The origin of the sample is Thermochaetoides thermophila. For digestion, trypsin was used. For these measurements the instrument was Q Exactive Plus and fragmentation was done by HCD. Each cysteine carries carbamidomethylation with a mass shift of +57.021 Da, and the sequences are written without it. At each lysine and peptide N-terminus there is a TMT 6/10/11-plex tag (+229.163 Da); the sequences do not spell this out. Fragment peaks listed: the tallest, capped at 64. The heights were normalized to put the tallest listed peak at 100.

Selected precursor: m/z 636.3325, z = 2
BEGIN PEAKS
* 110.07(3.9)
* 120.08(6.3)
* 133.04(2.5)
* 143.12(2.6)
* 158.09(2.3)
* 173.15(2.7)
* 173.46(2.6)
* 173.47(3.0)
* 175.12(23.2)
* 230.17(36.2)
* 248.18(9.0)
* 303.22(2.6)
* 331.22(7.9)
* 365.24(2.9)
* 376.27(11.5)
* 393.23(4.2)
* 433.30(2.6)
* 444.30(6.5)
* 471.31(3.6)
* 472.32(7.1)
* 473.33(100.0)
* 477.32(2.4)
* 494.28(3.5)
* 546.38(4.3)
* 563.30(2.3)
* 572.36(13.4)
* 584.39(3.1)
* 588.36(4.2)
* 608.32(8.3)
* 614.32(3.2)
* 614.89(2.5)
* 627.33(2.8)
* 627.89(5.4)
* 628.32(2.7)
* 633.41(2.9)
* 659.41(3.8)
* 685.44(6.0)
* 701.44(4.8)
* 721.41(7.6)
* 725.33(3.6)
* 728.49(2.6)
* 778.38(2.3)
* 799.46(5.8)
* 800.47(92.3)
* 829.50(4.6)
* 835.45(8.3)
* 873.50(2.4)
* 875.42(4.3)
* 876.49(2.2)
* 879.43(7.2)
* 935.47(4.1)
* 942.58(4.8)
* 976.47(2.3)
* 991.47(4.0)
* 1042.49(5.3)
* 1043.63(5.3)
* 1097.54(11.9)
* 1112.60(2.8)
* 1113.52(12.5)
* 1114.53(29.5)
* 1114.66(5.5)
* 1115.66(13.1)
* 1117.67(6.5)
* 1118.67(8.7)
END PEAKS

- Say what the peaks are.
  175.12 [y1 +R]; 778.38 [y6]; 879.43 [y7 +T]; 393.23 [b1 +Y]; 494.28 [b2 +T]; 608.32 [b3 +N]; 721.41 [b4 +L]; 835.45 [b5 +N]; 1097.54 [b7 +FD]; 158.09 [y1-NH3]; 365.24 [a1]; 627.33 [precursor-H2O^2]; 120.08 [F immonium]; 230.17 [tag ion]

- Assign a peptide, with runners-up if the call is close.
  YTNLNFDR (firm, 99%)

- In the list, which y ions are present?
  y1, y6 and y7.

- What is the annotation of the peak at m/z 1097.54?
  The identity of the m/z 1097.54 peak is b7: the first 7 residues (YTNLNFD), charge 1+.